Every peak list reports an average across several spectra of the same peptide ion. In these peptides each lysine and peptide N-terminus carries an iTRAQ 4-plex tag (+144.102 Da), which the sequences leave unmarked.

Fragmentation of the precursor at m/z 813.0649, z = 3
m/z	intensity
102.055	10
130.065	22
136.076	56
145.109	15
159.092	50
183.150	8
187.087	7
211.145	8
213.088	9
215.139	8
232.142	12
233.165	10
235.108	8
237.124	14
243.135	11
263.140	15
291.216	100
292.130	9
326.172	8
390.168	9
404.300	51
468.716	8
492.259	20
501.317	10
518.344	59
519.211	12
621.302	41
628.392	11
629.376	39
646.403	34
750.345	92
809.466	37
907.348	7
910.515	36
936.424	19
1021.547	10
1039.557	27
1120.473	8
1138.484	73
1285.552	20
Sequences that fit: {"SPYEEWSDFLETYQNLK": "99%"}
Modified residues: only the fixed ones; Elemental formula: C107[13C]6H161N23[15N]2O35; Theoretical neutral mass: 2436.1729 Da; Bonds covered: 14 of 16; Residues the ladder does not order: P2-Y3, S7-D8
What each peak is: 291.216 -> y1; 404.300 -> y2; 518.344 -> y3; 646.403 -> y4; 809.466 -> y5; 910.515 -> y6; 1039.557 -> y7; 232.142 -> b1; 492.259 -> b3; 621.302 -> b4; 750.345 -> b5; 936.424 -> b6; 1138.484 -> b8; 1285.552 -> b9; 501.317 -> y3-NH3; 628.392 -> y4-H2O; 629.376 -> y4-NH3; 1021.547 -> y7-H2O; 1120.473 -> b8-H2O; 215.139 -> int(LE-CO); 243.135 -> int(LE); 292.130 -> int(YQ); 390.168 -> int(PYE); 519.211 -> int(PYEE); 102.055 -> immonium E; 136.076 -> immonium Y; 159.092 -> immonium W; 145.109 -> cleaved tag

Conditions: Origin (species): Plasmodium falciparum. Which fragmentation method? HCD.